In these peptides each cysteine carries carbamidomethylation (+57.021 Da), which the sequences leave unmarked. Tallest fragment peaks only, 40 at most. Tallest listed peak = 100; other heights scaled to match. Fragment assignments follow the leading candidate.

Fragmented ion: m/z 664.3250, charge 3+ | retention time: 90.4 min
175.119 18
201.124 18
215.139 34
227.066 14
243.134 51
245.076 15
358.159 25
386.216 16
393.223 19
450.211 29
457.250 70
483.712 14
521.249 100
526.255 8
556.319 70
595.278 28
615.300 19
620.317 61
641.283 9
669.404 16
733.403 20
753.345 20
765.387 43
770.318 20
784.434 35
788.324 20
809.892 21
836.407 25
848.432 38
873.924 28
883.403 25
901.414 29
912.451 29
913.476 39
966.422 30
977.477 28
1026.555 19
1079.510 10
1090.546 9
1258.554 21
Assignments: [(175.119, "y1 +R"), (393.223, "y3 +AF"), (595.278, "y5 +SD"), (765.387, "y7 +GL"), (912.451, "y8 +F"), (753.345, "y13(2+)"), (809.892, "y14(2+) +L"), (873.924, "y15(2+) +Q"), (615.300, "y16(3+) +P"), (966.422, "b8"), (1079.510, "b9 +I")]
Putative peptide: FPQLQQSDIFGLSDAFR and a sodium ion in place of a proton (+21.982 Da), position not fixed by the fragments (strong)
Source protein: Fimbrin (SMACR_06170, A0A8S8ZRL9)
Protein's organism: Sordaria macrospora

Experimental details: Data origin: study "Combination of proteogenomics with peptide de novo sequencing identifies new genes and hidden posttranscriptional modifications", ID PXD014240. Sample species: Sordaria macrospora. Sample conditions: strain: R19027 (wild type); genotype: wild type; genome: PRJNA391581; material: mycelium; time: 7 days; medium: BMM liquid medium; method: trypsin digestion, pH 8. Digestion protease: trypsin.